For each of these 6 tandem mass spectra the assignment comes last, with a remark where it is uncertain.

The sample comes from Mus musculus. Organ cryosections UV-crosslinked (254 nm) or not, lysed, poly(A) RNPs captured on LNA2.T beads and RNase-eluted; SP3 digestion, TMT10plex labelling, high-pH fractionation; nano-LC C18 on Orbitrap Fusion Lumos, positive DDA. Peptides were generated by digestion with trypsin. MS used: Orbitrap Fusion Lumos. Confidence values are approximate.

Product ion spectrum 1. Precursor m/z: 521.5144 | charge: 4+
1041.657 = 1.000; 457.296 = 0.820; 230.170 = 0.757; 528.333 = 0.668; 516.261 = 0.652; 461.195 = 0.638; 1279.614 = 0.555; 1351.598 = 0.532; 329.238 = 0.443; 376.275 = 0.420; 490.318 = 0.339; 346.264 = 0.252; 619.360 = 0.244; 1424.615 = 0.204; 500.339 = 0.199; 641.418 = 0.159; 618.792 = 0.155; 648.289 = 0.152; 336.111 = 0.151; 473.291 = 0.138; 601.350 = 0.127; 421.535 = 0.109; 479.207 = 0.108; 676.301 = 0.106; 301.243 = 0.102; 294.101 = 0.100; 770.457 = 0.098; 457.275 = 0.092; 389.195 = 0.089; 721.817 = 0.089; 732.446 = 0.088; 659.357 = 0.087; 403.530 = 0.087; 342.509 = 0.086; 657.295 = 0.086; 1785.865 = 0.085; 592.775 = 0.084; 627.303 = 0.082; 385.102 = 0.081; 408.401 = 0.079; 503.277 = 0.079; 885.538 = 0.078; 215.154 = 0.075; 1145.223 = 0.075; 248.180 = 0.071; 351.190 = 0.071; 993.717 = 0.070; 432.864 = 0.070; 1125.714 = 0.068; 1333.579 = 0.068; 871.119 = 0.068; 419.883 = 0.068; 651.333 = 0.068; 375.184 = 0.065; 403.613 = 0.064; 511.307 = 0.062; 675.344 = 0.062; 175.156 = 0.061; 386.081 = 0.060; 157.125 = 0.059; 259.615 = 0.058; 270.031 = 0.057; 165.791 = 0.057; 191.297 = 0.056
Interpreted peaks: 376.275 is y1 +K[+229.1629]; 490.318 is y2 +N; 619.360 is y3 +E; 732.446 is y4 +L; 657.295 is y9^2+; 721.817 is y10^2+ +E; 329.238 is b1 +[+229.1629]-V; 457.296 is b2 +Q; 528.333 is b3 +A; 641.418 is b4 +L; 770.457 is b5 +E; 1351.598 is b10; 473.291 is y2-17; 601.350 is y3-18; 648.289 is y9-18^2+; 1424.615 is y10-18; 511.307 is b3-17; 1333.579 is b10-18; 301.243 is a1; 500.339 is a3; 230.170 is whole tag
Putative peptide: [+229.1629]-VQALEEANNDLENK[+229.1629], carrying a calcium ion in place of two protons (+37.947 Da) at an undetermined site [fairly high, 90%]

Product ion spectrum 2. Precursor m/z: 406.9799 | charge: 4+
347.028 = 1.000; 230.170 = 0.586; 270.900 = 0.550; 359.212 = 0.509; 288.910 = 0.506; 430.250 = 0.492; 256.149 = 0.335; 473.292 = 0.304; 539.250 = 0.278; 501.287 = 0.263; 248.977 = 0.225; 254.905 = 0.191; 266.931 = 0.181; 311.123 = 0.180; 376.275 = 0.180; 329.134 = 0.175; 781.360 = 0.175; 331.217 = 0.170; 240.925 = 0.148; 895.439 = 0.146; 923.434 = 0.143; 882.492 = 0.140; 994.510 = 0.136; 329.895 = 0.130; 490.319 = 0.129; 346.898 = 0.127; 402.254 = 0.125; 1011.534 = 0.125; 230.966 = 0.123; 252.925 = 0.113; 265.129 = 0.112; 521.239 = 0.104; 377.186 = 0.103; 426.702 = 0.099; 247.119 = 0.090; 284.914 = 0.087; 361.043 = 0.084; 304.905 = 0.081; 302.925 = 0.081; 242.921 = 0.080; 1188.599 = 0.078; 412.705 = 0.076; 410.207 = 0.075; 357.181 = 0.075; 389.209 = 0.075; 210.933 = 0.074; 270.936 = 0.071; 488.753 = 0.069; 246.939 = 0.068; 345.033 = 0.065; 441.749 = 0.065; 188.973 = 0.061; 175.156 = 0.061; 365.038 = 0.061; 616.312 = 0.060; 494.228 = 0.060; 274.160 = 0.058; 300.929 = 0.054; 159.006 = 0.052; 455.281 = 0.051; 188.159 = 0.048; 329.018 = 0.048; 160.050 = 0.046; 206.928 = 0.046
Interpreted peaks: 376.275 is y1 +K[+229.1629]; 490.319 is y2 +N; 1011.534 is y7; 359.212 is b1 +[+229.1629]-E; 430.250 is b2 +A; 501.287 is b3 +A; 781.360 is b5 +LE[+37.9469]; 923.434 is b7 +AA; 994.510 is y7-17; 331.217 is a1; 402.254 is a2; 473.292 is a3; 895.439 is a7; 230.170 is whole tag
Putative peptide: [+229.1629]-EAALEAAVLNK[+229.1629] and a calcium ion in place of two protons (+37.947 Da), position not fixed by the fragments [fairly high, 90%]

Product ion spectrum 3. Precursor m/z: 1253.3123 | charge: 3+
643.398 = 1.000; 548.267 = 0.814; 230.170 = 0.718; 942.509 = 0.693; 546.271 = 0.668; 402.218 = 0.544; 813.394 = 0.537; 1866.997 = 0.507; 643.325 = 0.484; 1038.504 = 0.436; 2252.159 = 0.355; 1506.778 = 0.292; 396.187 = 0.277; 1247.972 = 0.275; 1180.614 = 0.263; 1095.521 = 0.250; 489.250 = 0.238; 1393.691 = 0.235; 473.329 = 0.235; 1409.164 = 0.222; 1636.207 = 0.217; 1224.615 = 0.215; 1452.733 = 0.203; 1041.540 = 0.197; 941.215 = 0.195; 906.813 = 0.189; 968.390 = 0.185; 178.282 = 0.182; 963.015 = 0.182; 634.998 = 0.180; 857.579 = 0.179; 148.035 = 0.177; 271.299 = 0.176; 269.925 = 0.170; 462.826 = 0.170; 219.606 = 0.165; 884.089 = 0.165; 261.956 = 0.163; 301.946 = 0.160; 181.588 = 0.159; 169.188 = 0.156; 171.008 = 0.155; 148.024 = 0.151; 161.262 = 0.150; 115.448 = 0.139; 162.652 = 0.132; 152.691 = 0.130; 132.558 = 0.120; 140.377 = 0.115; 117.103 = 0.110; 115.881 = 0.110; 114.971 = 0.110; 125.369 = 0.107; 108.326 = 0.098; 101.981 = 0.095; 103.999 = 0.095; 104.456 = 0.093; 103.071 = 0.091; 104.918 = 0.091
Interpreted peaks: 473.329 is y2 +PK[+229.1629]; 643.398 is y4 +P[+15.9949]G; 942.509 is y7 +P[+15.9949]GE; 1866.997 is y14; 1041.540 is y17^2+ +TGG; 2252.159 is y19 +P[+15.9949]G; 402.218 is b2 +[+229.1629]-GD; 489.250 is b3 +S; 546.271 is b4 +G; 643.325 is b5 +P; 813.394 is b7 +P[+15.9949]G; 1038.504 is b9 +PQ; 1095.521 is b10 +G; 1393.691 is b13 +LQG; 1506.778 is b14 +I; 396.187 is internal-P[+15.9949]GPQ; 230.170 is whole tag
Putative peptide: [+229.1629]-GDSGPP[+15.9949]GPQGLQGIP[+15.9949]GTGGPP[+15.9949]GENGK[+229.1629]P[+15.9949]GEP[+15.9949]GPK[+229.1629] [very low, 35%]

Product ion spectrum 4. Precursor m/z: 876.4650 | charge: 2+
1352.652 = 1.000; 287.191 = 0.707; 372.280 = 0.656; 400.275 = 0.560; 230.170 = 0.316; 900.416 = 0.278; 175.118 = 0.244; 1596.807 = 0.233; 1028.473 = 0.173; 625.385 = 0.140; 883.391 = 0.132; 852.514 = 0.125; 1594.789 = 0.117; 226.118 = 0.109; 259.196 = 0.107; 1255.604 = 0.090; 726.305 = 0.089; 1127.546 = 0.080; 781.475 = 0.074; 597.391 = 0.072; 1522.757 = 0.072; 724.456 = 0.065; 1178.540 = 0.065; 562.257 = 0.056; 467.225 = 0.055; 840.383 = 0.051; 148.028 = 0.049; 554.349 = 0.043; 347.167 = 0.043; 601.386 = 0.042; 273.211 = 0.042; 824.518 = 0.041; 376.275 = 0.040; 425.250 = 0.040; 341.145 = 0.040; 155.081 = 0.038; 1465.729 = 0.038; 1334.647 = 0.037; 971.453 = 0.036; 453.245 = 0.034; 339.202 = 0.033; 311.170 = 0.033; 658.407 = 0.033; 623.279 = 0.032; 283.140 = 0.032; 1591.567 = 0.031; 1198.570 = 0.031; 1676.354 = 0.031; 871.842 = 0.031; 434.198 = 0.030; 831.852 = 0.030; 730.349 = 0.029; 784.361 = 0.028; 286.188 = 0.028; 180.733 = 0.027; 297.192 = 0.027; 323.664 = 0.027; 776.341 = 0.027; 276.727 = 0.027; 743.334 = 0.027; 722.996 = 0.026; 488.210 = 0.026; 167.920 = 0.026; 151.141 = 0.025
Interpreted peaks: 175.118 is y1 +R; 347.167 is y3 +GD; 434.198 is y4 +S; 562.257 is y6 +GA; 730.349 is y8 +PA; 900.416 is y10 +P[+15.9949]G; 971.453 is y11 +A; 1028.473 is y12 +G; 1127.546 is y13 +V; 1198.570 is y14 +A; 1255.604 is y15 +G; 1352.652 is y16 +P; 1465.729 is y17 +I; 287.191 is b1 +[+229.1629]-G; 400.275 is b2 +I; 554.349 is b4 +PG; 625.385 is b5 +A; 724.456 is b6 +V; 781.475 is b7 +G; 852.514 is b8 +A; 488.210 is y5-17; 883.391 is y10-17; 1334.647 is y16-18; 259.196 is a1; 372.280 is a2; 597.391 is a5; 824.518 is a8; 155.081 is internal-PG; 226.118 is internal-PGA; 283.140 is internal-GPAG; 339.202 is internal-IPGA; 453.245 is internal-PGAVGA; 467.225 is internal-P[+15.9949]GPAGA; 230.170 is whole tag
Putative peptide: [+229.1629]-GIPGAVGAP[+15.9949]GPAGASGDR [medium, 75%]

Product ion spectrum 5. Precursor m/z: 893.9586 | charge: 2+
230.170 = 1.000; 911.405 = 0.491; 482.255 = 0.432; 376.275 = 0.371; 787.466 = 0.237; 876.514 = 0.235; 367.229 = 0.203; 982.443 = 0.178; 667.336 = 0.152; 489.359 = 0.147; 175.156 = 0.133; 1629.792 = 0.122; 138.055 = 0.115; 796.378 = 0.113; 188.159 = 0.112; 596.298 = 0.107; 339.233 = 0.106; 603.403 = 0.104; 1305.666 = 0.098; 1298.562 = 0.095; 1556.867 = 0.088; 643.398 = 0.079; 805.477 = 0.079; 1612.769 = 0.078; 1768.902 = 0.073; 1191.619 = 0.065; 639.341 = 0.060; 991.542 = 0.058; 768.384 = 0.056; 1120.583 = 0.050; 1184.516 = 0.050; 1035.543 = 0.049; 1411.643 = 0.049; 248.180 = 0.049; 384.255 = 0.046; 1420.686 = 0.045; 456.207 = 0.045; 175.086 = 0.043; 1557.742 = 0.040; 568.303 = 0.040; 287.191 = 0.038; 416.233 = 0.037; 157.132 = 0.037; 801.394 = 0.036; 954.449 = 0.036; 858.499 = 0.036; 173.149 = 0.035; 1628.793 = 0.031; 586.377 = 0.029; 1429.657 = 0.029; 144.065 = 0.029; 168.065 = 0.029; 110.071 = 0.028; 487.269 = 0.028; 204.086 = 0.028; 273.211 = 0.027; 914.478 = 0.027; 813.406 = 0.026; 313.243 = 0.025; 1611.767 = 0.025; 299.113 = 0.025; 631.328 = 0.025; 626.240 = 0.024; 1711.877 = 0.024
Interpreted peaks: 376.275 is y1 +K[+229.1629]; 489.359 is y2 +L; 603.403 is y3 +N; 805.477 is y4 +W[+15.9949]; 876.514 is y5 +A; 991.542 is y6 +D; 1120.583 is y7 +E; 1191.619 is y8 +A; 1305.666 is y9 +N; 1420.686 is y10 +D; 367.229 is b1 +[+229.1629]-H; 482.255 is b2 +D; 596.298 is b3 +N; 667.336 is b4 +A; 796.378 is b5 +E; 911.405 is b6 +D; 456.207 is b6^2+; 982.443 is b7 +A; 1184.516 is b8 +W[+15.9949]; 1298.562 is b9 +N; 1411.643 is b10 +L; 586.377 is y3-17; 787.466 is y4-18; 487.269 is y6-18^2+; 339.233 is a1; 568.303 is a3; 639.341 is a4; 768.384 is a5; 954.449 is a7; 110.071 is immonium H; 230.170 is whole tag
Putative peptide: [+229.1629]-HDNAEDAW[+15.9949]NLK[+229.1629] [fairly high, 90%]
Error: -1.4 ppm; Share of listed intensity explained: 75%; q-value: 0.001; Residues whose order the peaks leave open: none

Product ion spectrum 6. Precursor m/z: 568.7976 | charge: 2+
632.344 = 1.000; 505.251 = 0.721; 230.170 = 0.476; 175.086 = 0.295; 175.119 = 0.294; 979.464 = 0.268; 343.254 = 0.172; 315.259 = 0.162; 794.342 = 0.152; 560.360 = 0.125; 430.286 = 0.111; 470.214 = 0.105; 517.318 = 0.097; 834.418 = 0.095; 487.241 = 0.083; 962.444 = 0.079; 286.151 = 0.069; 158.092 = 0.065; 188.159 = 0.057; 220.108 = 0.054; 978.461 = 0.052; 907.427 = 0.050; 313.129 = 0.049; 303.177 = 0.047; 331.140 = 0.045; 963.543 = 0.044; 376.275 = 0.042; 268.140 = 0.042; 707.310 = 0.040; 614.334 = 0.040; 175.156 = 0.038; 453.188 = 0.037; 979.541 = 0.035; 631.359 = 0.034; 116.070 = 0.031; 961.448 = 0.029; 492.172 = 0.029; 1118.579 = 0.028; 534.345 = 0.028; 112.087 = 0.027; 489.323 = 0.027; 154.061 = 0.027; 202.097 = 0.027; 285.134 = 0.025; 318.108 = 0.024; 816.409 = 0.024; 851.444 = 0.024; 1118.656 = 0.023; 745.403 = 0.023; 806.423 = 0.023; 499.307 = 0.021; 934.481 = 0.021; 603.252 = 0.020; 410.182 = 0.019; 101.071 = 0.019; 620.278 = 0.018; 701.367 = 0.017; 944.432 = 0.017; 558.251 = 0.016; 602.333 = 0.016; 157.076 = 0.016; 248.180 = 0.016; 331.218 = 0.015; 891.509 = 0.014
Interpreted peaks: 175.119 is y1 +R; 303.177 is y2 +Q; 505.251 is y3 +W[+15.9949]; 620.278 is y4 +D; 707.310 is y5 +S; 794.342 is y6 +S; 343.254 is b1 +[+229.1629]-I; 430.286 is b2 +S; 517.318 is b3 +S; 632.344 is b4 +D; 834.418 is b5 +W[+15.9949]; 158.092 is y1-17; 286.151 is y2-17; 487.241 is y3-18; 603.252 is y4-17; 499.307 is b3-18; 614.334 is b4-18; 816.409 is b5-18; 315.259 is a1; 489.323 is a3; 806.423 is a5; 318.108 is internal-DW[+15.9949]; 331.140 is internal-W[+15.9949]Q; 492.172 is internal-SSDW[+15.9949]; 101.071 is immonium Q; 112.087 is immonium R-17; 230.170 is whole tag
Putative peptide: [+229.1629]-ISSDW[+15.9949]QR [fairly high, 90%]
Error: -1.6 ppm; Share of listed intensity explained: 68%; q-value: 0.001; Residues whose order the peaks leave open: none